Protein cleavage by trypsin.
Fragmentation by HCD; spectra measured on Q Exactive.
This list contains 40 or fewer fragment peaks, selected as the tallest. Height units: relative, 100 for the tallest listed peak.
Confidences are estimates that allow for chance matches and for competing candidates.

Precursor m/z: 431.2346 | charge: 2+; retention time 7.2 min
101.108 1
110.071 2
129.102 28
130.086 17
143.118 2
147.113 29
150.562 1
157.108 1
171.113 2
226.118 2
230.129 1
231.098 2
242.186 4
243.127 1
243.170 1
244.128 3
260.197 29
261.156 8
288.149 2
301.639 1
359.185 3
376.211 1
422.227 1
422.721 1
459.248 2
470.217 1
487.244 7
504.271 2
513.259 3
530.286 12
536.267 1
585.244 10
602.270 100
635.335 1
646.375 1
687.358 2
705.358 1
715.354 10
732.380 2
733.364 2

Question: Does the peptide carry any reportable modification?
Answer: Nope.

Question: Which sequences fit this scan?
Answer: RMAQDLK (very strong)

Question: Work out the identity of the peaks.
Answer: b5 (602.27), y2 (260.20), y1 (147.11), y1-H2O (129.10), y1-NH3 (130.09), b5-NH3 (585.24), b6 (715.35), b4 (487.24), y2-H2O (242.19), b3 (359.19), b4²⁺ (244.13), a6 (687.36), b2 (288.15), a4 (459.25), y2-NH3 (243.17), b4-NH3 (470.22), K immonium (101.11), parent-H2O²⁺ (422.23), parent-NH3²⁺ (422.72), y6 (705.36), b5²⁺ (301.64)

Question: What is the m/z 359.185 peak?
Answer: The ion b3 accounts for m/z 359.185: the first 3 residues (RMA), charge 1+.

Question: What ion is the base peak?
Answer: mz=602.270; ion=b5; description=the first 5 residues (RMAQD), charge 1+